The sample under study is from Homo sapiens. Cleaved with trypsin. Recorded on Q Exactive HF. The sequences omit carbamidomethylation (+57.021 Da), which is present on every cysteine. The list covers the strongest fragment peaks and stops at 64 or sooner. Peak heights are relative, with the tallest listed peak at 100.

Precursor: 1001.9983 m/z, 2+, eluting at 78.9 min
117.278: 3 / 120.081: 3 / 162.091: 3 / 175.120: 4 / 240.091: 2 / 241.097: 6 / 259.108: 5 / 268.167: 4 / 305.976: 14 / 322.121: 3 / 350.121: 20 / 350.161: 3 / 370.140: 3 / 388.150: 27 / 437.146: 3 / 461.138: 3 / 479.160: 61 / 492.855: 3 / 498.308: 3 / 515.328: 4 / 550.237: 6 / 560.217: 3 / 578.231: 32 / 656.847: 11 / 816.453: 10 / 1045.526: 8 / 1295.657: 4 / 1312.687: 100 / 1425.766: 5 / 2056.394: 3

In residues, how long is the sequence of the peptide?
A total of 17 residues.

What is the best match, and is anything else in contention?
(ac)-FCEVIPGLNDTAENLLR (90%)

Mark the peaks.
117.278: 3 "?" / 120.081: 3 "imm(F)" / 162.091: 3 "a1" / 175.120: 4 "y1" / 240.091: 2 "?" / 241.097: 6 "?" / 259.108: 5 "?" / 268.167: 4 "int(IPG)" / 305.976: 14 "?" / 322.121: 3 "a2" / 350.121: 20 "b2" / 350.161: 3 "?" / 370.140: 3 "?" / 388.150: 27 "?" / 437.146: 3 "?" / 461.138: 3 "?" / 479.160: 61 "b3" / 492.855: 3 "?" / 498.308: 3 "y4-17" / 515.328: 4 "y4" / 550.237: 6 "a4" / 560.217: 3 "b4-18" / 578.231: 32 "b4" / 656.847: 11 "y12(2+)" / 816.453: 10 "y7" / 1045.526: 8 "y9" / 1295.657: 4 "y12-17" / 1312.687: 100 "y12" / 1425.766: 5 "y13" / 2056.394: 3 "?"

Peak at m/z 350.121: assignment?
That's b2 at m/z 350.121, in other words the first 2 residues (FC), charge 1+.

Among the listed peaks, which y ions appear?
y1, y4, y7, y9, y12 and y13.

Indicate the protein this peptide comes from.
Inositol-3-phosphate synthase 1 (ISYNA1, Q9NPH2), residues 234 to 250.